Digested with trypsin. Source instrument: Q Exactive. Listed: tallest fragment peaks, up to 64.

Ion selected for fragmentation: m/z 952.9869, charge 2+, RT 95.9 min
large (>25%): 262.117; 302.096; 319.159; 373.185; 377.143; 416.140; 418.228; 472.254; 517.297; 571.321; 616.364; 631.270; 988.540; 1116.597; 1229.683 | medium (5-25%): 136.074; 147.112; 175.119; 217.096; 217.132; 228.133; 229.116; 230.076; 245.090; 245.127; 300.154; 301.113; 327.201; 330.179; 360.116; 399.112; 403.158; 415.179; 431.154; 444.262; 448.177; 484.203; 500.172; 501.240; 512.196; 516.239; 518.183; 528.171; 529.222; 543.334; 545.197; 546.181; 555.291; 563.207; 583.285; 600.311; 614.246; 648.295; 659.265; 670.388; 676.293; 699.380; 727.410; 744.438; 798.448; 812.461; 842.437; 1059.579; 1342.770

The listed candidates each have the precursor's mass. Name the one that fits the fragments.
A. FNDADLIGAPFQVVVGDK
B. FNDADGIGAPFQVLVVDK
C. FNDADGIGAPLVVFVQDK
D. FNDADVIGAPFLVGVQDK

It is A, FNDADLIGAPFQVVVGDK.

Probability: 0.99
Fragment annotation: 147.112 = y1; 319.159 = y3; 418.228 = y4; 517.297 = y5; 616.364 = y6; 988.540 = y9; 1059.579 = y10; 1116.597 = y11; 1229.683 = y12; 1342.770 = y13; 262.117 = b2; 377.143 = b3; 448.177 = b4; 563.207 = b5; 676.293 = b6; 245.090 = b2-NH3; 360.116 = b3-NH3; 431.154 = b4-NH3; 545.197 = b5-H2O; 546.181 = b5-NH3; 659.265 = b6-NH3; 648.295 = a6; 217.132 = int. PF-CO; 228.133 = int. QV; 229.116 = int. DL; 230.076 = int. ND; 245.127 = int. PF; 300.154 = int. ADL; 301.113 = int. NDA; 302.096 = int. DAD; 327.201 = int. QVV; 373.185 = int. PFQ; 415.179 = int. DADL; 416.140 = int. NDAD; 472.254 = int. PFQV; 571.321 = int. PFQVV; 670.388 = int. PFQVVV